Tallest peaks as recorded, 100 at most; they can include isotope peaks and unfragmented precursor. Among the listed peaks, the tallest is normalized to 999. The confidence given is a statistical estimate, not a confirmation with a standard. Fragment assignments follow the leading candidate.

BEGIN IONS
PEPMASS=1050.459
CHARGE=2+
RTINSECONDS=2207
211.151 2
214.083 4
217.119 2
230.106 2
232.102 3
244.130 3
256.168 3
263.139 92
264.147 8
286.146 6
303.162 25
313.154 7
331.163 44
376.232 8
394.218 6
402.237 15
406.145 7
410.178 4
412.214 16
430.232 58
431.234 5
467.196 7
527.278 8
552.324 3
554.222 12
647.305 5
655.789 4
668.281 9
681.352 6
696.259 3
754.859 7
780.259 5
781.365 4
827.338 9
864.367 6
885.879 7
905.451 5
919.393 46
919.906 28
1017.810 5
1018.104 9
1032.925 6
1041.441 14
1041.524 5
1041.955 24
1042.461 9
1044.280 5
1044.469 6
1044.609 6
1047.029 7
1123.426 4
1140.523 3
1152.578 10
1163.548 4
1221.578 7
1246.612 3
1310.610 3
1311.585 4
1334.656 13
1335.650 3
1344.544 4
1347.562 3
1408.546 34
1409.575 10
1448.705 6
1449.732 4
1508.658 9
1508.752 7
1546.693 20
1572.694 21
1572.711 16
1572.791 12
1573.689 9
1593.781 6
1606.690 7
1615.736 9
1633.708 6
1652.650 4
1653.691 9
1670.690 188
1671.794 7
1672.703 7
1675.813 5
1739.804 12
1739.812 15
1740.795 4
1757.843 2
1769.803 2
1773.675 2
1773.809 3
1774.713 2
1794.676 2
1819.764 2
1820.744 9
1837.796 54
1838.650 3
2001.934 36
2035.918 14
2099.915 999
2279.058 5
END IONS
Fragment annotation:
parent: 2099.915
y14: 1670.690
y2: 263.139
b5: 430.232
b17: 1837.796
b17^2: 919.393
b4: 331.163
parent-17^2: 1041.955
b14: 1546.693
y14-98: 1572.711
b5-18: 412.214
a5: 402.237
parent-18^2: 1041.441
b13-98: 1334.656
y5: 554.222
b17-98: 1739.804
b11: 1152.578
y14-17^2: 827.338
y14-17: 1653.691
parent-17^2 M+1: 1042.461
b15-18: 1615.736
y6: 668.281
b17-17: 1820.744
b6: 527.278
y14-64: 1606.690
b12-98: 1221.578
b4-18: 313.154
y4: 467.196
y15-98: 1671.794
b14-98: 1448.705
b15: 1633.708
b5 M+1: 431.234
b17-98 M+1: 1740.795
y3: 410.178
b3-18: 214.083
y7: 781.365
y14-18: 1652.650
b13-98 M+1: 1335.650
y11: 1347.562
int(SGV): 244.130
int(GVV): 256.168
b17-18: 1819.764
Candidate sequences:
* SSGVVPPERENS[Phospho]LNSGM[Oxidation]PF (90%)
Modifications: phosphorylation on S12 and oxidation on M17
Formula: C85H135N24O34PS
Calculated monoisotopic mass: 2098.9031 Da
Matched intensity: 80%
Bonds covered: 11 of 18
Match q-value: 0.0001
Observed mass: 2098.903 Da
Stretches of unproven order: S1-V4, P7-E8, R9-N11, P18-F19

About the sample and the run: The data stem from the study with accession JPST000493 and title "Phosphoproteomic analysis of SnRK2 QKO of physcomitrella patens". Sample details: organism: Physcomitrella patens. The sample was digested using trypsin. The measurements were made on TripleTOF 5600.